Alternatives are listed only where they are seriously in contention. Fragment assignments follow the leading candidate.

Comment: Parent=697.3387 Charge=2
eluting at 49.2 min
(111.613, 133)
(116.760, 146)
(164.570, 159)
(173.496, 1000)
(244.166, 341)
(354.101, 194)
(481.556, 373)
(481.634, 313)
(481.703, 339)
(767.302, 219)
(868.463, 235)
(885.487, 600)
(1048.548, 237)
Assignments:
244.166 → y2 +PK
885.487 → y10
1048.548 → y11 +Y
767.302 → b10
868.463 → y10-NH3
Peptide: GSSGGYGSGGAALQPK
Estimated confidence: 90%
Not ruled out: n/a
Elemental formula: C58H92N18O22; Monoisotopic mass: 1392.6634 Da; Mass error: -0.4 ppm; Cleavages seen: 4 of 15; Protein: WAS/WASL-interacting protein family member 2 (WIPF2, Q8TF74)

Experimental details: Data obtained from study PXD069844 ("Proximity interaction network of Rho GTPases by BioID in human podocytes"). Sample from Homo sapiens. Sample conditions: material: immortalized podocytes, streptavidin pulldown; treatment: BioID bait Rac1; genotype: wild type. Peptides were generated by digestion with trypsin. The data come from Orbitrap Fusion.